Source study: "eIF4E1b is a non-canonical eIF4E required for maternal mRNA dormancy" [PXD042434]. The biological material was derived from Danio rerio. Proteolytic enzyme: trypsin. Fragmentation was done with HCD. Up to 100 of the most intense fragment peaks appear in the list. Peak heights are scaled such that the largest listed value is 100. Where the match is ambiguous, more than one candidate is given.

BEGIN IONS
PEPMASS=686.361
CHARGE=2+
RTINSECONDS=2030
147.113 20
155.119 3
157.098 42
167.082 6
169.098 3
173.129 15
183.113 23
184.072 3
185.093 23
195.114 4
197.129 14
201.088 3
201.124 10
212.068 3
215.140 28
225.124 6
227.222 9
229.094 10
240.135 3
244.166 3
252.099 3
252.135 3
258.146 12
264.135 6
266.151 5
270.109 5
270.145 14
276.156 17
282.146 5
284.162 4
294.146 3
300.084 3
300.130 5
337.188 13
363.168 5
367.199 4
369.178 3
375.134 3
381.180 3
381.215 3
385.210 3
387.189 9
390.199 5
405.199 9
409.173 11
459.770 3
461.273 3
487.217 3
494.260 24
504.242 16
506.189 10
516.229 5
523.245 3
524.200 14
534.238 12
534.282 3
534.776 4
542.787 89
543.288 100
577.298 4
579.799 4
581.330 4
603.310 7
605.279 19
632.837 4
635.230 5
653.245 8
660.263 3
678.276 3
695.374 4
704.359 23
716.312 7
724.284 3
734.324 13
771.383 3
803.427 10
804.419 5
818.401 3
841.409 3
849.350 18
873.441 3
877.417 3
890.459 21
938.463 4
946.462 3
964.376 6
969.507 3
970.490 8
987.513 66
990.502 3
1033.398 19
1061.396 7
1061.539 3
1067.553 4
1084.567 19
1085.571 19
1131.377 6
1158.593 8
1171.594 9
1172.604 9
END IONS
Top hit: VTSPPSVTVNNEK
Match probability: 0.99
Monoisotopic mass: 1370.7042 Da; Intensity explained: 64%; Bonds covered: 11 of 12; Neutral mass: 1370.707 Da; Termini: one end was not made by the enzyme; Residues the ladder does not order: V1-T2
Assignments: y1 147.113, int(SP-CO) 157.098, int(SP-H2O) 167.082, a2 173.129, b2-H2O 183.113, int(SP) 185.093, int(PP) 195.114, b2 201.124, int(NN) 229.094, y2-H2O 258.146, int(SPP-H2O) 264.135, int(PSV-H2O) 266.151, b3-H2O 270.145, y2 276.156, int(SPP) 282.146, int(PSV) 284.162, b4-H2O 367.199, int(SPPS) 369.178, int(PPSV) 381.215, b4 385.210, y3 390.199, y4-NH3 487.217, y9++ 494.260, y4 504.242, y10++ 542.787, y10++ isotope 543.288, y11-H2O++ 577.298, int(PPSVTV) 581.330, y5 603.310, y6 704.359, y7 803.427, y8-NH3 873.441, y8 890.459, y9-H2O 969.507, y9-NH3 970.490, y9 987.513, y10 1084.567, y10 isotope 1085.571, y11 1171.594, y11 isotope 1172.604